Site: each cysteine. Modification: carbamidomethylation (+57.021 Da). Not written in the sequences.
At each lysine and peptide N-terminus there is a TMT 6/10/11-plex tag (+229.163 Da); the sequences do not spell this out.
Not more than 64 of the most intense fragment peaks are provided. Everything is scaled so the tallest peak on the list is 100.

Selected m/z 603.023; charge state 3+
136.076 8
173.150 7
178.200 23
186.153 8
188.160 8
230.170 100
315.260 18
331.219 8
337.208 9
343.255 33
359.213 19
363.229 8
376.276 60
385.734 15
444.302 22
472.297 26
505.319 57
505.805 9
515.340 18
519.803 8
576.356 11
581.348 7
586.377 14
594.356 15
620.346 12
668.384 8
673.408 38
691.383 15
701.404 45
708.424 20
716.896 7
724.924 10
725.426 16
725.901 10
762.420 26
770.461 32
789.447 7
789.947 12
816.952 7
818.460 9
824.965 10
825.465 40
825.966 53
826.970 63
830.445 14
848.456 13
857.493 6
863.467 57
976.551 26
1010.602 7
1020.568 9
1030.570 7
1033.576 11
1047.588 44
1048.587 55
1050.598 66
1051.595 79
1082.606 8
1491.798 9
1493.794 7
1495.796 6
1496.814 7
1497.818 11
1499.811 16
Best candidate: ELPRPGASPPAEK (confident, 99%)
PTMs: only the fixed ones; Bonds covered: 9 of 12; Protein match: GTP cyclohydrolase 1 (Gch1, Q05915); Position in protein: 17-29; Measured neutral mass: 1806.047 Da; Residues whose order the peaks leave open: P3-R4, P5-A7
Ions assigned: cleaved tag (230.170), a1 (331.219), y4²⁺ (337.208), b1 (359.213), b4²⁺ (363.229), y1 (376.276), y5²⁺ (385.734), a2 (444.302), b2 (472.297), y2 (505.319), y3 (576.356), y11²⁺ (668.384), y4 (673.408), b4-NH3 (708.424), y12²⁺ (724.924), y12²⁺ iso1 (725.426), y5 (770.461), y6 (857.493), b8-NH3 (1020.568), y9 (1082.606)
Apparently also in the isolation window: LTAADEK (2+, m/z 603.36): b3 (515.340), b4 (586.377), y3 (620.346), y4 (691.383), b5 (701.404), y5 (762.420), b6 (830.445), y6 (863.467)

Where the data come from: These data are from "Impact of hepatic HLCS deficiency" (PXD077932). The sample was taken from Mus musculus. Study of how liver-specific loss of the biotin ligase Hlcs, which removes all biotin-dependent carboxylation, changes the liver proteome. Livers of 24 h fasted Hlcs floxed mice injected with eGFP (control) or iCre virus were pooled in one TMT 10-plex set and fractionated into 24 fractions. Liver lysed in 8 M urea/TEAB, digested with LysC and trypsin, TMT 10-plex labelled, basic pH reverse-phase fractionation into 24 fractions, each run 2 h on Easy nLC 1200 with Orbitrap Fusion Lumos, HCD MS2. Sample conditions: run type: fraction series; material: liver; genotype: Hlcs floxed; time: 24 h fasted; tmt mix: eGFP-injected control and iCre-injected Hlcs liver knockout; fraction: 1. For digestion, trypsin was used. Tandem mass spectra were obtained on Orbitrap Fusion Lumos by means of HCD fragmentation.